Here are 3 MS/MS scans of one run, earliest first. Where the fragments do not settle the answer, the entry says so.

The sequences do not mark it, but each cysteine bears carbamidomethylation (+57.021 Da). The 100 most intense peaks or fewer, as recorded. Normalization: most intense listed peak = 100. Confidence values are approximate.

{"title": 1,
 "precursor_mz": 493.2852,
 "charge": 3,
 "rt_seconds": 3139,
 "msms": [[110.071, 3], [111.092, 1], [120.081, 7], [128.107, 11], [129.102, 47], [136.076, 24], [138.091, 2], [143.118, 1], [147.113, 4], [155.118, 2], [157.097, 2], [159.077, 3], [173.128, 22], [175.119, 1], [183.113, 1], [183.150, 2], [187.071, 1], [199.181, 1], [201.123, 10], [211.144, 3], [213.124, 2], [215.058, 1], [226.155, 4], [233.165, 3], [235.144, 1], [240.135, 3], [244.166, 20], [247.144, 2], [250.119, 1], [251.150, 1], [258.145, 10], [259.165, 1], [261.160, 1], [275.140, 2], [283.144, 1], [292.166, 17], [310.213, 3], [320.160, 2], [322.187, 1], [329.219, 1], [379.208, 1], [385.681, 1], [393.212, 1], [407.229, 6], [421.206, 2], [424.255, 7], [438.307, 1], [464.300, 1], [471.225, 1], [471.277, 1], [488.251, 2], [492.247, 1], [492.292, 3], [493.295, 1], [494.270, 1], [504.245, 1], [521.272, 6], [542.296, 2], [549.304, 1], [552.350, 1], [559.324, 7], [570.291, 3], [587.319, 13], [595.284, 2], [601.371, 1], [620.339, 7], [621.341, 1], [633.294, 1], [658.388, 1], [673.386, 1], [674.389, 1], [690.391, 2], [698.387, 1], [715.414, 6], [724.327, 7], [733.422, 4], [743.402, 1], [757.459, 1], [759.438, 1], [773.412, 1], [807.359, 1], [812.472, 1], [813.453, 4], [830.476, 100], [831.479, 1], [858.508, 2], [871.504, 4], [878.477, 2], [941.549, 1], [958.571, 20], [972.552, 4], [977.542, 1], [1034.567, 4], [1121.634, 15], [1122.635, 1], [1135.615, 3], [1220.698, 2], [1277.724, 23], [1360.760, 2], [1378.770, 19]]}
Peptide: VTGVYKPLVNYPK
Reliability: almost certain, 99%
Mods: none; Mass error: -0.2 ppm; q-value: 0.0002; Order not fixed by the main ion series: none
Marked peaks: 129.102 (y1-H2O); 136.076 (imm. Y); 147.113 (y1); 157.097 (internal GV); 159.077 (internal TG); 173.128 (a2); 183.113 (b2-H2O); 183.150 (internal PL-CO); 201.123 (b2); 211.144 (internal PL); 226.155 (y2-H2O); 240.135 (b3-H2O); 244.166 (y2); 258.145 (b3); 292.166 (internal YK); 310.213 (internal PLV); 320.160 (internal GVY); 407.229 (y3); 421.206 (internal TGVY); 424.255 (internal PLVN); 438.307 (internal KPLV); 471.277 (y8-NH3 2+); 504.245 (y4-NH3); 521.272 (y4); 587.319 (internal PLVNY); 620.339 (y5); 621.341 (y5 iso1); 733.422 (y6); 813.453 (y7-NH3); 830.476 (y7); 831.479 (y7 iso1); 858.508 (b8); 941.549 (y8-NH3); 958.571 (y8); 1121.634 (y9); 1122.635 (y9 iso1); 1220.698 (y10); 1277.724 (y11); 1360.760 (y12-H2O); 1378.770 (y12)

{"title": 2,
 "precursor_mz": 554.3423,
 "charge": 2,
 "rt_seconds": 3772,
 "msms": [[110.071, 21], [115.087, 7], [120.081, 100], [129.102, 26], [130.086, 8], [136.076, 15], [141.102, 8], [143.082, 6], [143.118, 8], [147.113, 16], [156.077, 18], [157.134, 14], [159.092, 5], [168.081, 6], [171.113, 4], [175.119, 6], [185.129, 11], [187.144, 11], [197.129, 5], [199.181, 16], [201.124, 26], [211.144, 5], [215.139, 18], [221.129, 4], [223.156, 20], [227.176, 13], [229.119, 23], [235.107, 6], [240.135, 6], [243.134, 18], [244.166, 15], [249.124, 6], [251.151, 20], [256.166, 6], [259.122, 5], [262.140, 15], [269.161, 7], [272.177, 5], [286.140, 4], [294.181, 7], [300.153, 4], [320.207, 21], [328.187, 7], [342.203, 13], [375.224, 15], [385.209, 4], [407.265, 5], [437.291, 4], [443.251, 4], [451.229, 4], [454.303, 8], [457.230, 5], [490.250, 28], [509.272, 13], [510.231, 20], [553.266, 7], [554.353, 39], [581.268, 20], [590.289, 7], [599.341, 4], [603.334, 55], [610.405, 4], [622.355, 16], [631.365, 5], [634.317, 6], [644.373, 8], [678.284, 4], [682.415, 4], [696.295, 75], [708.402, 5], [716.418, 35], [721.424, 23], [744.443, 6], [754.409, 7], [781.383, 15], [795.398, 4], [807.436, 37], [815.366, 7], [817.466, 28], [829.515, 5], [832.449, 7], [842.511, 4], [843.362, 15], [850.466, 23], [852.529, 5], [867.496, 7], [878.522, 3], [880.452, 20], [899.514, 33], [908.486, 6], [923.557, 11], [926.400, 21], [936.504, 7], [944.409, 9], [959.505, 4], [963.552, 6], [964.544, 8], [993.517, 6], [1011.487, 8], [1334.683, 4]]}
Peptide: LAAGLLDPIPK
Reliability: more likely than not, 80%
Marked peaks: 129.102 (y1-H2O); 130.086 (y1-NH3); 147.113 (y1); 157.134 (a2); 185.129 (b2); 244.166 (y2); 256.166 (b3); 454.303 (y4); 682.415 (y6); 923.557 (y9)

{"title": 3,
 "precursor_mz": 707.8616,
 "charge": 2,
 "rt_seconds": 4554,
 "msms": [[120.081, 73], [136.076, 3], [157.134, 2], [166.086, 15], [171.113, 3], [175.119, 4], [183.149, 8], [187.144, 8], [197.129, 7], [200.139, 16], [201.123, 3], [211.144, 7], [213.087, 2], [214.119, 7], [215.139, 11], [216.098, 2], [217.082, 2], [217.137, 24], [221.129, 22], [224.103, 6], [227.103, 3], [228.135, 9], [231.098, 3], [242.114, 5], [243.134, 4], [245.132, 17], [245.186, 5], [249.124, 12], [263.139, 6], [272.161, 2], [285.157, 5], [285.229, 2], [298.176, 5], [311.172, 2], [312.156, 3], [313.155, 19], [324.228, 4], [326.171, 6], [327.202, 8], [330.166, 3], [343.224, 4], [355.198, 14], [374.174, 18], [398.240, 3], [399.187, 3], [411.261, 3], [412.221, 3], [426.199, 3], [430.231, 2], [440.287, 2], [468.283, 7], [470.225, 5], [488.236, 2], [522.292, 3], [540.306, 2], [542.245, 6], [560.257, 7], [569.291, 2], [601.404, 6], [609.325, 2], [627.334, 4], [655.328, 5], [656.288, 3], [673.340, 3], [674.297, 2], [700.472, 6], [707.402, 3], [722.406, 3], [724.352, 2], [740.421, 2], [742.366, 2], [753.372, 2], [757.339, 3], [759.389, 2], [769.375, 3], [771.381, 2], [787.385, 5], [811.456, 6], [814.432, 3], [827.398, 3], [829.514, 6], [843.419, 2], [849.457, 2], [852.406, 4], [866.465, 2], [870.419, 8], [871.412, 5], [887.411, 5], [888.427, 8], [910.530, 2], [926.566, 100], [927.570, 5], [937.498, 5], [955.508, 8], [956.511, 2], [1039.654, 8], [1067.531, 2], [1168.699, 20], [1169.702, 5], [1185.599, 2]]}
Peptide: LTETDLNTITFF
Reliability: almost certain, 99%
Mods: none; Mass error: +4.2 ppm; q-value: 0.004; Order not fixed by the main ion series: L1-T2, E3-D5, I9-T10
Marked peaks: 120.081 (imm. F); 166.086 (y1); 187.144 (a2); 197.129 (b2-H2O); 215.139 (b2); 312.156 (internal TDL-H2O); 313.155 (y2); 326.171 (b3-H2O); 330.166 (internal TDL); 430.231 (internal NTIT); 542.245 (b5-H2O); 560.257 (b5); 655.328 (b6-H2O); 673.340 (b6); 759.389 (a7); 769.375 (b7-H2O); 787.385 (b7); 870.419 (b8-H2O); 871.412 (b8-NH3); 888.427 (b8)

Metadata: Proteolysis was carried out with trypsin. For these measurements the instrument was Orbitrap Exploris 480.